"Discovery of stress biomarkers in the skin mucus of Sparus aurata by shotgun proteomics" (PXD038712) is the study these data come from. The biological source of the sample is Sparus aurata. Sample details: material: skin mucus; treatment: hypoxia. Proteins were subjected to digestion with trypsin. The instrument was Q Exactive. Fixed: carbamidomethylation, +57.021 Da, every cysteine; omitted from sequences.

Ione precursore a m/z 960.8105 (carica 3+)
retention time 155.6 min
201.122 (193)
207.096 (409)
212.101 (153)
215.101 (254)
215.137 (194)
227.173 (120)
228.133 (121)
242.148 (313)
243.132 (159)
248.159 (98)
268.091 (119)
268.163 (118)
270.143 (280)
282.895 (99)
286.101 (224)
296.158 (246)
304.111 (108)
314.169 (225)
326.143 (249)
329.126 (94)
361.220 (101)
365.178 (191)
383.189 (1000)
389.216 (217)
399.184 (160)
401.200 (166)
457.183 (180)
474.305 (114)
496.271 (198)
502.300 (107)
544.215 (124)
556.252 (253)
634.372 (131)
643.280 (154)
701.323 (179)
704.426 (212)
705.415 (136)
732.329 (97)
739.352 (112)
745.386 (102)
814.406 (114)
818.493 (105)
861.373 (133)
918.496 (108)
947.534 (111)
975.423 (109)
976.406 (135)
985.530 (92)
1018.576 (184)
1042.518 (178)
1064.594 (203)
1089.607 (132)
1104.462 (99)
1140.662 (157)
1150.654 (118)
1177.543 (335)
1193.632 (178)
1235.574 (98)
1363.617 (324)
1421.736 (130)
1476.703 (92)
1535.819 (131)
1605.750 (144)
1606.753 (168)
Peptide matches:
1. GLAFIQDPDGYWIEILSPNNMVSITS	high
Chemical formula: C131H198N30O41S | Precursor mass error: +1.6 ppm | Intensity explained: 21% | Bond coverage: 9 of 25 | From protein: Lactoylglutathione lyase (GLO1, A0A671YMR3) | Protein positions: 179-204 | Taxon: Sparus aurata | Precursor neutral mass: 2879.410 Da
Fragment assignments: y2 at 207.096; b3 at 242.148; a4 at 361.220; b4 at 389.216; a5 at 474.305; b5 at 502.300; b7 at 745.386; b11 at 1177.543; b12 at 1363.617; b13 at 1476.703; b14 at 1605.750; b14+i at 1606.753
Apparently also in the isolation window: VIQGLYSGVTTVELDTLAAEIAATLTTK [z=3] - y2 at 248.159; y6 at 634.372; y8 at 818.493; y9 at 947.534; y10 at 1018.576; y11 at 1089.607